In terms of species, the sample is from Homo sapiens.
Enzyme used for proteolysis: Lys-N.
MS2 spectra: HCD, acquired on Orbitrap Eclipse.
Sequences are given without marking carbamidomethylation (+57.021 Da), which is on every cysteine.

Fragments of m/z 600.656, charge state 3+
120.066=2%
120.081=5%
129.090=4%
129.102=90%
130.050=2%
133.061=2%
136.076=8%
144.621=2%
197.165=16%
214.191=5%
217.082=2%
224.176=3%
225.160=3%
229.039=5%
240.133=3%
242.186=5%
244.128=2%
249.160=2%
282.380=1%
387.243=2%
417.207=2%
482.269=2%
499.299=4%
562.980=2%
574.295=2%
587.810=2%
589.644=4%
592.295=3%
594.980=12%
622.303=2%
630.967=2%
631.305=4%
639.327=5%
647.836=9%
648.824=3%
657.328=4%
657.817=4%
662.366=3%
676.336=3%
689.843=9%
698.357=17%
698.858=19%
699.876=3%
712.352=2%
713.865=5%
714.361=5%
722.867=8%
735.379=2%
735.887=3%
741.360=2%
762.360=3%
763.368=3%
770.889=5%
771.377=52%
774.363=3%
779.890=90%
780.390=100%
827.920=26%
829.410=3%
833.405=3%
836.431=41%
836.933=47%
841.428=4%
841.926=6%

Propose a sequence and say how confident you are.
KIYTFNQSRYPRIN
Estimated confidence: 99%

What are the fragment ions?
120.081: imm F | 133.061: y1 | 136.076: imm Y | 214.191: a2 | 224.176: b2-H2O | 225.160: b2-NH3 | 242.186: b2 | 387.243: b3-H2O | 482.269: y4-NH3 | 499.299: y4 | 574.295: y9²⁺ | 594.980: parent-NH3³⁺ | 639.327: y10-NH3²⁺ | 647.836: y10²⁺ | 662.366: y5 | 689.843: y11-NH3²⁺ | 698.357: y11²⁺ | 698.858: y11²⁺+i | 770.889: y12-H2O²⁺ | 771.377: y12-NH3²⁺ | 779.890: y12²⁺ | 780.390: y12²⁺+i | 827.920: y13-NH3²⁺ | 836.431: y13²⁺ | 836.933: y13²⁺+i

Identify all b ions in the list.
b2.

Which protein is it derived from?
UTP--glucose-1-phosphate uridylyltransferase (UGP2, Q16851), residues 184 to 197.

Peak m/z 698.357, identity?
Assignment for m/z 698.357: y11²⁺, i.e. the last 11 residues (TFNQSRYPRIN), charge 2+.

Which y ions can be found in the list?
y1, y4, y5, y9, y10, y11, y12 and y13.